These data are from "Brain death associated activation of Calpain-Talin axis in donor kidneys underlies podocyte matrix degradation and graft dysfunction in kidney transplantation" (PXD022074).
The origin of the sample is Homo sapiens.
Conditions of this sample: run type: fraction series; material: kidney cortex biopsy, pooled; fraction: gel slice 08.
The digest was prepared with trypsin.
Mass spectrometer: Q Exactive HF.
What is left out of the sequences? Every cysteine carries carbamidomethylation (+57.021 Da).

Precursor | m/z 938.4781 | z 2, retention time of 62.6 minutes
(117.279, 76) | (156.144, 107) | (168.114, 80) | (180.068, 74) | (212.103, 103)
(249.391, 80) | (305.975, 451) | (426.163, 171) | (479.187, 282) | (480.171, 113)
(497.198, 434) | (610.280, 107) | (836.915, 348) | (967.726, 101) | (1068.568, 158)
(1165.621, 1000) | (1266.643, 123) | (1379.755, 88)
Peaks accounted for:
| m/z | ion |
|---|---|
| 212.103 | PN internal |
| 426.163 | b(4) |
| 479.187 | b(5)-18 |
| 480.171 | b(5)-17 |
| 497.198 | b(5) |
| 610.280 | b(6) |
| 1068.568 | y(9) |
| 1165.621 | y(10) |
| 1379.755 | y(12) |
Leading candidate: (+42.01)-DGPNALTPPPTTPEWIK - long shot
Observed mass: 1874.942 Da